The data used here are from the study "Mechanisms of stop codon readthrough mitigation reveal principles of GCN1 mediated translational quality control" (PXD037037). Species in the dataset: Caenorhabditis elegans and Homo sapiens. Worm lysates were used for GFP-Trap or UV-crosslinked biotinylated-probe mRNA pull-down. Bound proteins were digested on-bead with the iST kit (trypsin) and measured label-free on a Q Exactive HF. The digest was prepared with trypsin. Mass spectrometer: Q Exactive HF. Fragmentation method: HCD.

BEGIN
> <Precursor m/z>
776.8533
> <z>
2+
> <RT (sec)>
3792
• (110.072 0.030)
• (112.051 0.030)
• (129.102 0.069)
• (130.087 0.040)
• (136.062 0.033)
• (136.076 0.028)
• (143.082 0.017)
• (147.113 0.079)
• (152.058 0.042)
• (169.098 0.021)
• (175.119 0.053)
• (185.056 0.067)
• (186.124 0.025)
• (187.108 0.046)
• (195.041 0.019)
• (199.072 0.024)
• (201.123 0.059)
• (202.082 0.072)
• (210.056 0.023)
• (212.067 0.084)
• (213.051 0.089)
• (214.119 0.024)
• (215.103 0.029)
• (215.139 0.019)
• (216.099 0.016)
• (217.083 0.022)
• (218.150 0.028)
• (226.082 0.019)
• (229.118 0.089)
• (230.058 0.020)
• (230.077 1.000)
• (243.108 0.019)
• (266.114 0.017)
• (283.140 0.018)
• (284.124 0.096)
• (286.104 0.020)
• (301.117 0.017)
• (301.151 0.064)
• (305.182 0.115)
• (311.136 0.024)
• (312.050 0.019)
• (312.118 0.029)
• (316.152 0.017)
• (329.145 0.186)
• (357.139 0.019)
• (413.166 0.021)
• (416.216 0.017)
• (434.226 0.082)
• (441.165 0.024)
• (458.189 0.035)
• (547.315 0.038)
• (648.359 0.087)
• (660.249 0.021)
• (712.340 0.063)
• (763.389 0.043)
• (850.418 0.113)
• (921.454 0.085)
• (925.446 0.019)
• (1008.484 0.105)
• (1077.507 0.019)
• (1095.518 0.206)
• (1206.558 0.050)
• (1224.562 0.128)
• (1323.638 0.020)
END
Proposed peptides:
* DNVESSASDTLESAK, high
Mods: none
Chemical formula: C61H101N17O30
Monoisotopic mass: 1551.6900 Da
Precursor error: +1.3 ppm
Matched intensity: 79%
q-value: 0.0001
Peaks accounted for:
- y1, 147.113
- y2, 218.150
- y3, 305.182
- y4, 434.226
- y5, 547.315
- y6, 648.359
- y7, 763.389
- y8, 850.418
- y9, 921.454
- y10, 1008.484
- y11, 1095.518
- y12, 1224.562
- y13, 1323.638
- b2, 230.077
- b3, 329.145
- b4, 458.189
- y1-H2O, 129.102
- y1-NH3, 130.087
- y2-NH3, 201.123
- y4-H2O, 416.216
- y11-H2O, 1077.507
- y12-H2O, 1206.558
- b2-H2O, 212.067
- b2-NH3, 213.051
- b3-H2O, 311.136
- b3-NH3, 312.118
- b4-NH3, 441.165
- a2, 202.082
- a3, 301.151
- NV-CO internal, 186.124
- ES-H2O internal, 199.072
- NV internal, 214.119
- TL internal, 215.139
- ES internal, 217.083
- VE internal, 229.118
- VES internal, 316.152